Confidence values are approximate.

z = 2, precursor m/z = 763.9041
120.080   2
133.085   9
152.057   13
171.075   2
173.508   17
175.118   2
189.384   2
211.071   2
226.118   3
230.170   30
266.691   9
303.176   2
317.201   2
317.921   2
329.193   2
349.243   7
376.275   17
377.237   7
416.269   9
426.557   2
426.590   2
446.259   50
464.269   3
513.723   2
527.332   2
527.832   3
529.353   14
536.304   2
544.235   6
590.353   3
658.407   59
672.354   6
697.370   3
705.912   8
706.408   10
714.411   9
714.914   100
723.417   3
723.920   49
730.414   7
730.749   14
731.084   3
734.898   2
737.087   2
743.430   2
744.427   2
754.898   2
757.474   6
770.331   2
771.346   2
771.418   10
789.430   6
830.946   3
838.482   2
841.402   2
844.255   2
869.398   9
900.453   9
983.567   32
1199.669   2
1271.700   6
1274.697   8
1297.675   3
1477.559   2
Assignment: (tmt)-FS(ph)PEVPGQK(tmt), probability 0.99
Modifications: a TMT 6/10/11-plex tag on the N-terminus, phosphorylation on S2 and a TMT 6/10/11-plex tag on K9
Elemental formula: C61[13C]8H110N13[15N]2O21P
Calculated mass: 1525.7947 Da
Error: -0.7 ppm
Share of listed intensity explained: 57%
Protein match: Microtubule-associated protein 1B (MAP1B, P46821)
Protein positions: 90-98
Observed mass: 1525.794 Da
Annotated peaks:
| m/z | ion |
|---|---|
| 376.275 | y1 |
| 658.407 | y4 |
| 757.474 | y5 |
| 983.567 | y7 |
| 377.237 | b1 |
| 544.235 | b2 |
| 770.331 | b4 |
| 869.398 | b5 |
| 446.259 | b2-H3PO4 |
| 672.354 | b4-H3PO4 |
| 771.418 | b5-H3PO4 |
| 349.243 | a1 |
| 841.402 | a5 |
| 714.914 | prec-H3PO4²⁺ |
| 754.898 | prec-H2O²⁺ |
| 120.080 | F immonium |
| 230.170 | tag ion |

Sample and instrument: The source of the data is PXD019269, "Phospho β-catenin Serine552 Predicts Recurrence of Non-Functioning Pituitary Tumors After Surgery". Sample: Homo sapiens. The sample: material: pituitary tumour tissue; clinical group: non-functioning pituitary tumour; extract: TiO2 phosphopeptide enrichment; tmt channels: non-invasive/non-recurrent (126), invasive (127, 129), recurrent (130); fraction: bRPLC fraction 3. Enzyme used for proteolysis: trypsin. Instrument: LTQ Orbitrap (fragmentation by HCD).